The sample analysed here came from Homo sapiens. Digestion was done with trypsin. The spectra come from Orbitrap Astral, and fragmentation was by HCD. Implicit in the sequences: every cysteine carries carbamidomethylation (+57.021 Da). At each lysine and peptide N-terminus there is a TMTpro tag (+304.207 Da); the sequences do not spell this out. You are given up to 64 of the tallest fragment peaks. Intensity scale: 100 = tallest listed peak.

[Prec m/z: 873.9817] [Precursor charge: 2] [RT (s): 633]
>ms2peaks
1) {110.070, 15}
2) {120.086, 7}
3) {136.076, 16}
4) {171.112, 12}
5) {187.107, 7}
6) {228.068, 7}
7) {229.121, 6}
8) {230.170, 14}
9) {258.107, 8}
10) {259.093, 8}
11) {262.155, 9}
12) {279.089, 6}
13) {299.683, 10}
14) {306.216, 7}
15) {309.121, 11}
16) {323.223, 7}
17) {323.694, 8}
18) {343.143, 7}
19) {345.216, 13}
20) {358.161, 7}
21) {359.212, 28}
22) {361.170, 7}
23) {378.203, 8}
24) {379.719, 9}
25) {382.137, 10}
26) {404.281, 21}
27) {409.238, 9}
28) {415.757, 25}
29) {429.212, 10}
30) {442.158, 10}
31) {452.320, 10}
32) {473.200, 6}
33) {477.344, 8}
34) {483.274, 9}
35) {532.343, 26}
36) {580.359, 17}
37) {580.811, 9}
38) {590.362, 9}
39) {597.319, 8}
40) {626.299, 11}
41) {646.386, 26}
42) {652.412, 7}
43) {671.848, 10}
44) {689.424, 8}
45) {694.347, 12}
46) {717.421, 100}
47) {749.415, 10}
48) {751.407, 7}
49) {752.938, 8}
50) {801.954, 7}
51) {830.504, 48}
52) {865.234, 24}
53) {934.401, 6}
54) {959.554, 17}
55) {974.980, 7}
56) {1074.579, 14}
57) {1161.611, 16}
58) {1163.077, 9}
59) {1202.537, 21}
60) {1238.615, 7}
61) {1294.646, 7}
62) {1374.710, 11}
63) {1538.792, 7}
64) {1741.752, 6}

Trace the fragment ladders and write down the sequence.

The precursor appears at m/z 873.9817 with charge 2+; its neutral mass is 1745.949 Da.

The b ladder begins at 1.007 (a proton) and is read from the N-terminus:
b1 404.281: +403.274 = V with the terminal +304.21
b2 532.343: +128.062 = Q
b? 646.386: +114.043 = a mass that would fit N, or G + G
b? 717.421: +71.035 = A
b? 830.504: +113.083 = L/I
b? 959.554: +129.050 = E
b? 1074.579: +115.025 = D
b? 1161.611: +87.032 = S
Whole peptide (MH+, less water) minus the last b ion: 567.33 = an unresolved gap

Putting the steps together: VQ<gap 114.043>ALEDS<gap 567.33>. This is not a full sequence. L = Leu or Ile.

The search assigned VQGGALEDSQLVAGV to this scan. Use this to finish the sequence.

GG weighs 114.043, for the gap of 114.043.
QLVAGV weighs 567.338, for the gap of 567.33.
Calculated mass 1745.948 Da; observed 1745.949 Da.

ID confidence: confident, 99%
Matched peaks: {"717.421": "b_5", "830.504": "b_6", "646.386": "b_4", "532.343": "b_2", "404.281": "b_1", "959.554": "b_7", "1161.611": "b_9", "1074.579": "b_8", "345.216": "y_4", "689.424": "a_5", "358.161": "int LED"}